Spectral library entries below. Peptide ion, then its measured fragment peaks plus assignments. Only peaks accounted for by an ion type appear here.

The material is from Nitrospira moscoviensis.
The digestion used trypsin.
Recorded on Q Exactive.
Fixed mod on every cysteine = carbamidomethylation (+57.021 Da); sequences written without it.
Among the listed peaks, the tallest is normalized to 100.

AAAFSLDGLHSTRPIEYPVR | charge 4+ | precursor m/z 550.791
    158.091 : 14 (y1-NH3)
    175.118 : 88 (y1)
    186.123 : 23 (y3^2)
    214.117 : 33 (b3)
    452.246 : 36 (y11^3)
    508.944 : 14 (y13^3)
    534.301 : 34 (y4)
    565.818 : 15 (y9^2)
    609.333 : 53 (y10^2)
    613.993 : 18 (y16^3)
    614.328 : 24 (y16^3 13C)
    677.867 : 63 (y11^2)
    734.413 : 22 (y12^2)
    762.919 : 100 (y13^2)
    811.917 : 16 (y14-NH3^2)
    820.425 : 89 (y14^2)
    873.483 : 27 (y7)
    876.969 : 35 (y15^2)
    911.973 : 15 (y16-NH3^2)
    920.485 : 60 (y16^2)
Confidence in the match: 99%

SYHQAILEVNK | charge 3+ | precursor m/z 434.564
    101.071 : 20 (imm. Q)
    102.055 : 5 (imm. E)
    110.071 : 34 (imm. H)
    129.102 : 44 (y1-H2O)
    130.086 : 24 (y1-NH3)
    136.075 : 100 (imm. Y)
    147.112 : 40 (y1)
    214.118 : 4 (int(VN))
    215.138 : 7 (int(LE-CO))
    223.107 : 8 (a2)
    243.130 : 13 (int(LE))
    244.128 : 8 (y2-NH3)
    261.155 : 24 (y2)
    266.124 : 9 (int(HQ))
    360.222 : 14 (y3)
    370.151 : 6 (b3-H2O)
    388.159 : 12 (b3)
    471.254 : 7 (y4-H2O)
    489.266 : 11 (y4)
    516.216 : 11 (b4)
    587.254 : 25 (b5)
    602.348 : 16 (y5)
    700.333 : 4 (b6)
Confidence in the match: 99%